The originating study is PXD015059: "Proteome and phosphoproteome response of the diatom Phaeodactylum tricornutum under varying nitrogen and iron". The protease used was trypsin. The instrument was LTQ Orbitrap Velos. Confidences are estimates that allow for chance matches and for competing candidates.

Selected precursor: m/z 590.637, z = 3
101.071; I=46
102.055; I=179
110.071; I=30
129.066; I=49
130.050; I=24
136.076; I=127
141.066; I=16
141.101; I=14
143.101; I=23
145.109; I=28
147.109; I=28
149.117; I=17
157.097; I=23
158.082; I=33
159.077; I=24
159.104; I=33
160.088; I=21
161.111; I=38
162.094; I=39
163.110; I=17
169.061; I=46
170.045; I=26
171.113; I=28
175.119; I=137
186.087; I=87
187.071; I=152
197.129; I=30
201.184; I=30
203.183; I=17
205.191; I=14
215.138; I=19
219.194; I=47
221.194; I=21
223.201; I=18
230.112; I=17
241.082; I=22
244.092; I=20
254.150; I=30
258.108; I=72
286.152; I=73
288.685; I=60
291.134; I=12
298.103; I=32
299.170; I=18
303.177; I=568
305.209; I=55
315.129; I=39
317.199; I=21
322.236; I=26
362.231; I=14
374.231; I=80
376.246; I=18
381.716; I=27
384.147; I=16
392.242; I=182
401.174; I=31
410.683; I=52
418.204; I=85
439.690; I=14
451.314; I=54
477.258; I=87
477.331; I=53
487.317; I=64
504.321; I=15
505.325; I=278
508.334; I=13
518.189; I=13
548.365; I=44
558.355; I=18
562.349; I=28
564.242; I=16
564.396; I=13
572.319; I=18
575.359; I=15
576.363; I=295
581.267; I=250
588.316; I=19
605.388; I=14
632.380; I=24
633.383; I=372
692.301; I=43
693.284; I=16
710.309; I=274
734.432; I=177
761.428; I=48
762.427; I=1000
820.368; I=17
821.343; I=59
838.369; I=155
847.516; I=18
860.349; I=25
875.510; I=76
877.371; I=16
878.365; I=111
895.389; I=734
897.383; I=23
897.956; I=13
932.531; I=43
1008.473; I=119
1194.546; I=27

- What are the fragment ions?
  762.43 b5, 895.39 y7, 303.18 y2, 633.38 b4, 576.36 b3, 505.33 b2, 710.31 y5, 581.27 y4, 392.24 b1, 102.06 immonium E, 734.43 a5, 838.37 y6, 187.07 int GE, 175.12 y1, 136.08 immonium Y, 1008.47 y8, 878.37 y7-NH3, 186.09 int GQ, 418.20 y3, 875.51 b6, 286.15 y2-NH3, 258.11 int QE, 487.32 b2-H2O, 821.34 y6-NH3, 477.33 a2, 410.68 y6-H2O^2, 129.07 int AG, 101.07 immonium Q, 169.06 int GE-H2O, 548.37 a3, 932.53 b7, 692.30 y5-H2O, 315.13 int GQE, 401.17 y3-NH3, 171.11 int IG, 1194.55 y10, 159.08 int GE-CO, 244.09 int DQ, 299.17 int IGQ, 558.36 b3-H2O, 847.52 a6, 820.37 y6-H2O, 230.11 int QE-CO, 877.37 y7-H2O, 564.24 y4-NH3, 693.28 y5-NH3, 439.69 y7-NH3^2, 605.39 a4, 291.13 y4^2

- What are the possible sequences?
  [iTRAQ8plex]-SLAGEIGQEYDQR
Certainty: 99%

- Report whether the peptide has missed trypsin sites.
  Missed sites: 0.

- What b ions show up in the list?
  b1, b2, b3, b4, b5, b6 and b7.

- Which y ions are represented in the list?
  y1, y2, y3, y4, y5, y6, y7, y8 and y10.

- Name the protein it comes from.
  RPN1 N-terminal domain-containing protein (PTTT1_LOCUS24838, A0A8J9T446), residues 171 to 183.